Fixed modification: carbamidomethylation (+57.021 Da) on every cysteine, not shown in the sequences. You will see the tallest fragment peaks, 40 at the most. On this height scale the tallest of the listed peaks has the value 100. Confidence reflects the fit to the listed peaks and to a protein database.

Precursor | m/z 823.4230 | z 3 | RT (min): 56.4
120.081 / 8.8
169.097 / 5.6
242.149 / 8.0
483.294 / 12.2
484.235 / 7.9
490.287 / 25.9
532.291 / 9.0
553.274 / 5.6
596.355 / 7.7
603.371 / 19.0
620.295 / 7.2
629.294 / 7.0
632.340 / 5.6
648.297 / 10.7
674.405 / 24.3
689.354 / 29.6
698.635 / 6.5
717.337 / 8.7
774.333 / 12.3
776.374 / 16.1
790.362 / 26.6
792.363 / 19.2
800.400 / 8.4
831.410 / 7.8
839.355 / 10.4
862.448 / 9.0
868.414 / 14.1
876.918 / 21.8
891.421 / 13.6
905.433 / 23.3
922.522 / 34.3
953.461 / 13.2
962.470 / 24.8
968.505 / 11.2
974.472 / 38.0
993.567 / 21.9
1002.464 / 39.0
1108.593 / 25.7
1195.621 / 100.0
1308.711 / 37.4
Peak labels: 120.081 F immonium; 169.097 int. PA; 242.149 b2; 490.287 y4; 603.371 y5; 648.297 b5; 674.405 y6; 774.333 b7-H2O; 792.363 b7; 905.433 b8; 922.522 y8; 974.472 b9-H2O; 993.567 y9; 1108.593 y10; 1195.621 y11; 1308.711 y12
Peptide: LQDQYGSISPALSDATFAITELK
Confidence: 0.99
Alternatives: n/a
Modified residues: none
Molecular formula: C110H174N26O38
Theoretical neutral mass: 2467.2482 Da
Precursor mass error: -0.4 ppm
From protein: SAM domain-containing protein (PPAR00522_LOCUS8992, A0A7S0UYY4)
Location: 56-78

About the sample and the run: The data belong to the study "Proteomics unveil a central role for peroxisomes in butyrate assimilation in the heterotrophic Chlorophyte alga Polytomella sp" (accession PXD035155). Source species: Polytomella sp. SAG 198.80. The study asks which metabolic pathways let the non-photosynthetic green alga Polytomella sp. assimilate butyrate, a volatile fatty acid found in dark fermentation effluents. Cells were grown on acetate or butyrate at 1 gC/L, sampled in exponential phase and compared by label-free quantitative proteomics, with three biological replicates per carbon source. The sample: strain: SAG 198.80; material: cells; medium: HBP medium with butyrate (1 gC/L); time: exponential growth phase. Digestion of the proteins employed trypsin. The instrument used was Q Exactive HF.